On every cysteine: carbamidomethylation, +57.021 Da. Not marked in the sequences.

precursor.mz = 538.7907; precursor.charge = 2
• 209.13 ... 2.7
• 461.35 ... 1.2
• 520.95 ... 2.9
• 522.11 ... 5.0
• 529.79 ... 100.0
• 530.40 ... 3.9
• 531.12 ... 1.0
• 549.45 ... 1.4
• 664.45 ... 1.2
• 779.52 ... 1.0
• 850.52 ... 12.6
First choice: [Acetyl]-LAADDFRVK
Conf.: 0.85
Elemental formula: C48H77N13O15
Intensity explained: 87%
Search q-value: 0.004
Protein: Keratin, type I cytoskeletal 18 (KRT18, P05783)
Position in protein: 159-167
Species: Homo sapiens
Precursor neutral mass: 1075.567 Da
Residues whose order the peaks leave open: L1-A2, A3-K9
Fragment assignments: 529.79 is precursor-H2O++; 850.52 is y7; 209.13 is b2-H2O

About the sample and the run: Material from Homo sapiens was analysed. Protease for the digest: trypsin. MS2 resolution: low (0.5 m/z tolerance).